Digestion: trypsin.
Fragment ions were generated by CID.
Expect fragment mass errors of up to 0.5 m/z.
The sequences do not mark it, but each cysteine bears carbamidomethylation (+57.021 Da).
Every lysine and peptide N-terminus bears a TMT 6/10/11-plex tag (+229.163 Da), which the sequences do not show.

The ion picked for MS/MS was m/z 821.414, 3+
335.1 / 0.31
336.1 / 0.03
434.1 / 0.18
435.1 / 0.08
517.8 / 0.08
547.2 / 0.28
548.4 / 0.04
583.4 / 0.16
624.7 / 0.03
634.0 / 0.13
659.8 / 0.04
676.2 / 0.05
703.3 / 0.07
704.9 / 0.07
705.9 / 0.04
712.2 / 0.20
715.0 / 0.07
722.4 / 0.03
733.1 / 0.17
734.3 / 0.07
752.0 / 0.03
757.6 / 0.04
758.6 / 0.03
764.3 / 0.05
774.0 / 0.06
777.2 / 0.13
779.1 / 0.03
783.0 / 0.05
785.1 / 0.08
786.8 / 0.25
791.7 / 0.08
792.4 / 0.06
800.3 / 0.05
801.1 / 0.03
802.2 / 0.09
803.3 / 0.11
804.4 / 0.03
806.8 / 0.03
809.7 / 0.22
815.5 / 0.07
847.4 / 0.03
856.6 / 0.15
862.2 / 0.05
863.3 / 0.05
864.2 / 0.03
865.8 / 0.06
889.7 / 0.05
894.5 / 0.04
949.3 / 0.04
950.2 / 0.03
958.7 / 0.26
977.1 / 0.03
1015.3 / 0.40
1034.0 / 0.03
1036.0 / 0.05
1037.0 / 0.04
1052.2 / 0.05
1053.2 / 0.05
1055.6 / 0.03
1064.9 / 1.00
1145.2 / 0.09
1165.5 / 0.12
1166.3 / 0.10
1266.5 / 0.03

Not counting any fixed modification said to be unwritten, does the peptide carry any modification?
The answer is no.

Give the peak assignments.
ion	m/z
y2 +CR	335.1
y3 +V	434.1
y5 +EL	676.2
y6 +G	733.1
y7 +E	862.2
b6	802.2
b9 +SYI	1165.5
b9++	583.4
b10 +T	1266.5
b10++	634.0
b17++	1015.3
b18++ +V	1064.9
b13-H2O++	791.7
b14-H2O++	856.6
y4 or b3	547.2
y17++ or b16++	958.7
b9 13C	1166.3

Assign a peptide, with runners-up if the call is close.
FVAAALSYITCSSEGELVCR
Confidence: firm, 99%

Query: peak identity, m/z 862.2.
The signal at m/z 862.2 corresponds to y7, namely the last 7 residues (EGELVCR), charge 1+.